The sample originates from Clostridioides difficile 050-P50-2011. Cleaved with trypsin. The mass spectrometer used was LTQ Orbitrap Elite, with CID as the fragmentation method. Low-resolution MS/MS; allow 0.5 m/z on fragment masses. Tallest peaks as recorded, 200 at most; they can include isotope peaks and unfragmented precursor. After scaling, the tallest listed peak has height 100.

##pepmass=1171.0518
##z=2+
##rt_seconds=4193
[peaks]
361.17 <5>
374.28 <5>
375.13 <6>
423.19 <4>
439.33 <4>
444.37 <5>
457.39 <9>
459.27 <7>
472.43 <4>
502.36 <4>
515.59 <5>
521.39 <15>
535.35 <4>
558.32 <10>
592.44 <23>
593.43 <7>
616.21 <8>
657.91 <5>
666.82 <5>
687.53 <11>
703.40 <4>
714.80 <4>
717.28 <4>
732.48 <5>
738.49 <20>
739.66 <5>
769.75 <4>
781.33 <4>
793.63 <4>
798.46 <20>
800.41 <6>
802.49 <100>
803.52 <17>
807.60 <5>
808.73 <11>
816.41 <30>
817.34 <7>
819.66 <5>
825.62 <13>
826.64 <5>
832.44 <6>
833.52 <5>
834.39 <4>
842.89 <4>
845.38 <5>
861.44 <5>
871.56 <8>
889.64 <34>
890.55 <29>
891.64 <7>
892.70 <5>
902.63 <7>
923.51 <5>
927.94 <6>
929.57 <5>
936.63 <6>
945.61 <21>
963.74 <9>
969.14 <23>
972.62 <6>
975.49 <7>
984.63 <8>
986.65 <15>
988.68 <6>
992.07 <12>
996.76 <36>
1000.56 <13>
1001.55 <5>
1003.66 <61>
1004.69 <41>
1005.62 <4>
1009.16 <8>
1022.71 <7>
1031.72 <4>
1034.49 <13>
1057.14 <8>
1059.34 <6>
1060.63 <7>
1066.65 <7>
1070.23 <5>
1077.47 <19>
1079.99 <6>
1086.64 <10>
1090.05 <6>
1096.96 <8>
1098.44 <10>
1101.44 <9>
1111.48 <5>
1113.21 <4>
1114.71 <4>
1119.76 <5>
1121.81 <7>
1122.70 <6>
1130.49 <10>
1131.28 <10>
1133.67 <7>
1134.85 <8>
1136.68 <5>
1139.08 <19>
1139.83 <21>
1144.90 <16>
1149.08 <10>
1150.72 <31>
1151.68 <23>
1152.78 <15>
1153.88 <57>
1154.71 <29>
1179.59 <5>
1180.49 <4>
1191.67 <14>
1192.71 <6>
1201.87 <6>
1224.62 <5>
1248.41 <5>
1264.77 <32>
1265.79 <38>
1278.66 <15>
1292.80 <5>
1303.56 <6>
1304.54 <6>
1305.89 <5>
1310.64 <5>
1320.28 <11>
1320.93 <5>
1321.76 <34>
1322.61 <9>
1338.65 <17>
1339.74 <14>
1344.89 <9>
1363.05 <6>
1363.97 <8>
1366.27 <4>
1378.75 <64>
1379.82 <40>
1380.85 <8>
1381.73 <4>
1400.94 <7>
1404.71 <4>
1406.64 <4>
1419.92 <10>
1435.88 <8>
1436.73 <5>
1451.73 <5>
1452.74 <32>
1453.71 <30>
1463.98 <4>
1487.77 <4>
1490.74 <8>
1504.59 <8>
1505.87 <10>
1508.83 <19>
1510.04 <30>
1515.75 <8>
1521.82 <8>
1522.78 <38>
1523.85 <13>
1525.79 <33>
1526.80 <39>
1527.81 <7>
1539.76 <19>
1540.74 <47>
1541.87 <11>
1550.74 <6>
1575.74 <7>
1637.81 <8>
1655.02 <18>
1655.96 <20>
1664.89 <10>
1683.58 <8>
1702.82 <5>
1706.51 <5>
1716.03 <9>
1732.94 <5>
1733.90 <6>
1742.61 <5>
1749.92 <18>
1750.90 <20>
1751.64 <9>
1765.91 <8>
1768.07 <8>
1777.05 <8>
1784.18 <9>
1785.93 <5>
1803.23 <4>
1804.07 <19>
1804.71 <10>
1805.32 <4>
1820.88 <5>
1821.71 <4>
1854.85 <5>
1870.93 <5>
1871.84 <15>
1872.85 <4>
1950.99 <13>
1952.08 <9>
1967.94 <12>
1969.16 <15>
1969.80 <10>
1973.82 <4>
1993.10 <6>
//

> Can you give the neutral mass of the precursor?
2340.089 Da, which is the difference m/z − 1.00728 multiplied by 2.

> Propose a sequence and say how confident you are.
EVLESEEFNNFNSPLAM(ox)GLGK, probability 99%

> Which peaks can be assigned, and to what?
374.28 is y4, 521.39 is y5, 558.32 is b5, 592.44 is y6, 593.43 is y6+i, 687.53 is y7-H2O or b6, 798.46 is b7-H2O, 802.49 is y8, 803.52 is y8+i, 816.41 is b7, 817.34 is b7+i, 871.56 is y9-H2O, 889.64 is y9, 945.61 is b8-H2O, 986.65 is y10-NH3, 1000.56 is y18²⁺, 1003.66 is y10, 1004.69 is y10+i, 1057.14 is y19²⁺, 1060.63 is b9-NH3, 1077.47 is b9, 1133.67 is y11-NH3, 1150.72 is y11, 1151.68 is y11+i, 1191.67 is b10, 1192.71 is b10+i, 1264.77 is y12, 1338.65 is b11, 1339.74 is b11+i, 1378.75 is y13, 1379.82 is y13+i, 1452.74 is b12, 1453.71 is b12+i, 1508.83 is y14-NH3, 1521.82 is b13-H2O, 1522.78 is b13-NH3, 1523.85 is b13-NH3+i, 1525.79 is y14, 1526.80 is y14+i, 1539.76 is b13, 1655.02 is y15, 1655.96 is y15+i, 1732.94 is b15-NH3, 1733.90 is b15-NH3+i, 1749.92 is b15, 1750.90 is b15+i, 1765.91 is y16-H2O, 1820.88 is b16, 1821.71 is b16+i, 1870.93 is y17, 1950.99 is b17-NH3, 1952.08 is b17-NH3+i, 1967.94 is b17

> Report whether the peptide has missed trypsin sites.
Missed sites: 0.